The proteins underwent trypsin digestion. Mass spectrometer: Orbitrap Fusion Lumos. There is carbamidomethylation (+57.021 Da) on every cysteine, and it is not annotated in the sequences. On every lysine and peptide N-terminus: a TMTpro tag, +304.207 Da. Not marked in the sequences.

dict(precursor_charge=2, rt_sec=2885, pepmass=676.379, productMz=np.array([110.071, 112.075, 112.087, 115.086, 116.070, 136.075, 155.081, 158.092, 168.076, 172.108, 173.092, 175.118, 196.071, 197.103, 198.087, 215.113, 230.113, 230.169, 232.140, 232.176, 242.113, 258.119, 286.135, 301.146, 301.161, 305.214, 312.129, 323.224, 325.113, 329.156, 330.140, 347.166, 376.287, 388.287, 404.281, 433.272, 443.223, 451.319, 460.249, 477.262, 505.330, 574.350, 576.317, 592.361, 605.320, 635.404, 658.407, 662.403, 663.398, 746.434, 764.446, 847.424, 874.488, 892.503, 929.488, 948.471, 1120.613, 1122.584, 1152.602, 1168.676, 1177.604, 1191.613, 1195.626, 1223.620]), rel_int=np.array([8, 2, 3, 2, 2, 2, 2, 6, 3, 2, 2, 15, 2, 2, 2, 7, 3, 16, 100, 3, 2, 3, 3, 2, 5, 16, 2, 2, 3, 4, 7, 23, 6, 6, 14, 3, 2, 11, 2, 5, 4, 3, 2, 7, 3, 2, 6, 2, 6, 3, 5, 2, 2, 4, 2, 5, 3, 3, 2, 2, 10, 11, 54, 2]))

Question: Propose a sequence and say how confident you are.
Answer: VTSATQLN(deam)GR
How sure: 0.99
Close rivals: none close

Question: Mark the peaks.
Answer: 112.09 imm. R-NH3, 155.08 AT-H2O internal, 158.09 y1-NH3, 173.09 AT internal, 175.12 y1, 215.11 y2-NH3, 230.11 TQ internal, 232.14 y2, 305.21 intact tag, 329.16 y3-H2O, 330.14 y3-NH3, 347.17 y3, 376.29 a1, 404.28 b1, 443.22 y4-NH3, 460.25 y4, 505.33 b2, 574.35 b3-H2O, 592.36 b3, 635.40 a4, 663.40 b4, 746.43 b5-H2O, 764.45 b5, 847.42 y8, 874.49 b6-H2O, 892.50 b6, 948.47 y9, 1120.61 b8